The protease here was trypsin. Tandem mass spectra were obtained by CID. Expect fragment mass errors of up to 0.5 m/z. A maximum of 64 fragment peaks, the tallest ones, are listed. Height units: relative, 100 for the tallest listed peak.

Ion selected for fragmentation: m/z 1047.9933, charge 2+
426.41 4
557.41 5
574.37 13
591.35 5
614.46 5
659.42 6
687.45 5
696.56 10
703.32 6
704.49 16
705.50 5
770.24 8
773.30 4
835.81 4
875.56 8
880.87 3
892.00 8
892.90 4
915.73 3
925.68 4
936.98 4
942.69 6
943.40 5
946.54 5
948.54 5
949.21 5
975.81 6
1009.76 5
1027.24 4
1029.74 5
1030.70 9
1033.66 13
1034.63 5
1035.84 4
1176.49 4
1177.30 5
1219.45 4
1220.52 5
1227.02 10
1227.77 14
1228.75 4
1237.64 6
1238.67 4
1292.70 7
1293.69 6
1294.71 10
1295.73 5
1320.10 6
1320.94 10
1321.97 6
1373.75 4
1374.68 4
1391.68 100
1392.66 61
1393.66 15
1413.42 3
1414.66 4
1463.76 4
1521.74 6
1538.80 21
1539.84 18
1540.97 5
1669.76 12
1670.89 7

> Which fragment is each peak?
[(1391.68, "y15"), (1392.66, "y15 13C"), (1538.80, "y16"), (1539.84, "y16 13C"), (704.49, "b6"), (1033.66, "y11"), (574.37, "y6"), (1669.76, "y17"), (1294.71, "y14"), (696.56, "y15(2+)"), (892.00, "y18(2+)"), (770.24, "y16(2+)"), (875.56, "y9"), (1670.89, "y17 13C"), (1237.64, "y13"), (703.32, "y7"), (946.54, "y10"), (1295.73, "y14 13C"), (687.45, "b6-NH3"), (948.54, "y19(2+)"), (705.50, "b6 13C"), (1373.75, "y15-H2O"), (426.41, "b4"), (1238.67, "y13 13C"), (915.73, "b9")]

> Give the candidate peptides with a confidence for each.
AQIIMFPGGFSAGDEPDGSAK
Reliability: almost certain
Alternatives: nothing close